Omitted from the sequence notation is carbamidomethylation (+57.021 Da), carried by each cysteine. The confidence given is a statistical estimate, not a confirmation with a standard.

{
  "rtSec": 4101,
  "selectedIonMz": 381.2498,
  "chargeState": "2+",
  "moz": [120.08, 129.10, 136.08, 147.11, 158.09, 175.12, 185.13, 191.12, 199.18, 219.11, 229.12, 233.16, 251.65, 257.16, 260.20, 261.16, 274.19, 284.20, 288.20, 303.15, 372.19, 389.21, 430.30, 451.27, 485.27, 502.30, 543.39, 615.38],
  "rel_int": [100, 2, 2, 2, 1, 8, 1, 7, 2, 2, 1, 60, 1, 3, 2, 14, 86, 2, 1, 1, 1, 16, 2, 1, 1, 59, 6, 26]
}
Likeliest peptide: AFLAVLK
Conf.: 75%
Marked peaks:
- 120.08: imm. F
- 233.16: int(FL-CO)
- 502.30: b5
- 615.38: b6
- 261.16: int(FL)
- 191.12: a2
- 543.39: y5
- 430.30: y4
- 284.20: int(LAV)
- 260.20: y2
- 219.11: b2
- 147.11: y1
- 129.10: y1-H2O
- 185.13: int(LA)

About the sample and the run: Cleavage enzyme: trypsin. Fragmentation was carried out by HCD, with Orbitrap Exploris 480 as the instrument.